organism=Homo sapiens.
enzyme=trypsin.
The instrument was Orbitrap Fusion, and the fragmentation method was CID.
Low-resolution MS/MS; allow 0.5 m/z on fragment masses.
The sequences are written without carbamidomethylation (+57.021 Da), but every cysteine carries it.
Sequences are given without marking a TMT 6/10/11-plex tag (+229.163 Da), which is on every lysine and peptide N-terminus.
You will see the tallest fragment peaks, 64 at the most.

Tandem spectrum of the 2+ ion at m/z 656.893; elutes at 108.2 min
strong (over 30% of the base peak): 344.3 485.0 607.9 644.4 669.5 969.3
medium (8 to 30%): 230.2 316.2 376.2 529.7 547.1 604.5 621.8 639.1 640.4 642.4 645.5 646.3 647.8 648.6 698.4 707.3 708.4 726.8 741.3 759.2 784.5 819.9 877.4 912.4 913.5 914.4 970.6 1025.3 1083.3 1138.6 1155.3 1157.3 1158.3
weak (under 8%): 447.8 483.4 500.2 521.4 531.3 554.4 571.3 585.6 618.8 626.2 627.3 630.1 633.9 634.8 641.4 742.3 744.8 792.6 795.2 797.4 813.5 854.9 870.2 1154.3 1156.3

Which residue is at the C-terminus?
R (arginine).

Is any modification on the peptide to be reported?
None.

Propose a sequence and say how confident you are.
NPLDGSVLLR (secure)

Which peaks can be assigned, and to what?
| m/z | ion |
|---|---|
| 500.2 | y(4) |
| 644.4 | y(6) +GS |
| 759.2 | y(7) +D |
| 969.3 | y(9) +PL |
| 485.0 | y(9)++ |
| 344.3 | b(1) +N |
| 554.4 | b(3) +PL |
| 669.5 | b(4) +D |
| 813.5 | b(6) +GS |
| 912.4 | b(7) +V |
| 1138.6 | b(9) +LL |
| 483.4 | y(4)-NH3 |
| 626.2 | y(6)-H2O |
| 316.2 | a(1) |
| 647.8 | precursor-H2O++ |
| 645.5 | y(6) isotope |
| 913.5 | b(7) isotope |

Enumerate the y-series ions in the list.
y4, y6, y7 and y9.